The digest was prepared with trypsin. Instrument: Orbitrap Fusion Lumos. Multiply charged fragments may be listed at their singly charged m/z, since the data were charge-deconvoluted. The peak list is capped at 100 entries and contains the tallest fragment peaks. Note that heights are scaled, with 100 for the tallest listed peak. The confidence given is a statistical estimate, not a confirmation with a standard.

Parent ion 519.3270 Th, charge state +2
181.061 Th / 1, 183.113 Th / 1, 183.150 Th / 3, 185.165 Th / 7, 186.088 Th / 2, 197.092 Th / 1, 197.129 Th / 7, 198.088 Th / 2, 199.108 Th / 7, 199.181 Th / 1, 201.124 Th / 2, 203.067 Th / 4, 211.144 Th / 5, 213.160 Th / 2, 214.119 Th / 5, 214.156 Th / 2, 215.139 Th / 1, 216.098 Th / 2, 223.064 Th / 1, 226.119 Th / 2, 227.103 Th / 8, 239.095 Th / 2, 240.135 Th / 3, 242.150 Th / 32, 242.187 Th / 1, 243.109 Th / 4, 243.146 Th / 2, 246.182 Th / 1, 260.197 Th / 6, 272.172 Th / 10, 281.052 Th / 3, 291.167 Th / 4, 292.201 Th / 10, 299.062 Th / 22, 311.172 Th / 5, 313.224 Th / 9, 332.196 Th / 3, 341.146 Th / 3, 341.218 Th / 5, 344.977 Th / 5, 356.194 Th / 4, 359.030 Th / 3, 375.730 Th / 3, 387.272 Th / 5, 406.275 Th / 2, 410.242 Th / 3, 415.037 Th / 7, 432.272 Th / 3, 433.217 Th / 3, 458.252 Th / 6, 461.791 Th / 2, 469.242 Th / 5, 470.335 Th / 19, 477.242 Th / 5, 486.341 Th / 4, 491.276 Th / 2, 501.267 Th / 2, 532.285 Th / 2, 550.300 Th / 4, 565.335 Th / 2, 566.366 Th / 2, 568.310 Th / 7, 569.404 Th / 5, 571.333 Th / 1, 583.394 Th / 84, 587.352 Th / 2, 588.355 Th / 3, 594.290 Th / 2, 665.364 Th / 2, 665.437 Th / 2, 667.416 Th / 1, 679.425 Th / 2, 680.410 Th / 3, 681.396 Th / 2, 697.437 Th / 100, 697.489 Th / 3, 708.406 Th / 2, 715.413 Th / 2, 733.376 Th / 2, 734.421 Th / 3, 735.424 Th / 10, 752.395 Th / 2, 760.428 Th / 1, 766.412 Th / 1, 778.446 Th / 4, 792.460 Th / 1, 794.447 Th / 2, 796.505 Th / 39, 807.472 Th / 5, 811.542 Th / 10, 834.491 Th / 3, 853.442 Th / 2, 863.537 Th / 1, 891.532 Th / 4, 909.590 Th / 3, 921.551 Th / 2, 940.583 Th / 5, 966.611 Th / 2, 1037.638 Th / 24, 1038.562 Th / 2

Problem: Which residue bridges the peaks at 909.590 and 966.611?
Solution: Observed 57.021, residue mass 57.021, matched to glycine (G).

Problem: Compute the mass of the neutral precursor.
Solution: M = (m/z − 1.00728) × 2 = 1036.639 Da.

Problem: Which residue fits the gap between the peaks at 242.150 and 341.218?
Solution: With a residue mass of 99.068, valine (V) matches the gap of 99.068.

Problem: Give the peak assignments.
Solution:
185.165 → int LV-CO
197.129 → int PV
213.160 → int LV
214.119 → int VN
214.156 → a3
242.150 → b3
292.201 → y5++
311.172 → int VNP
313.224 → a4
341.218 → b4
387.272 → y3
410.242 → int VNPV
486.341 → y4
566.366 → y5-NH3
583.394 → y5
680.410 → y6-NH3
697.437 → y6
796.505 → y7
863.537 → b9
909.590 → y8
966.611 → y9

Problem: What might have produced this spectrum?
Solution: AGLVNPVLVR
Chance of being right: 0.99

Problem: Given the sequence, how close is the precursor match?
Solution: m/z calculated: 519.3269. Resulting error: +0.1 ppm.

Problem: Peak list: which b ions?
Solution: b3, b4 and b9.

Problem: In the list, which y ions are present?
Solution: y3, y4, y5, y6, y7, y8 and y9.

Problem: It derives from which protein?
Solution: ATP-dependent RNA helicase DBP10 (DBP10, Q12389), residues 332 to 341.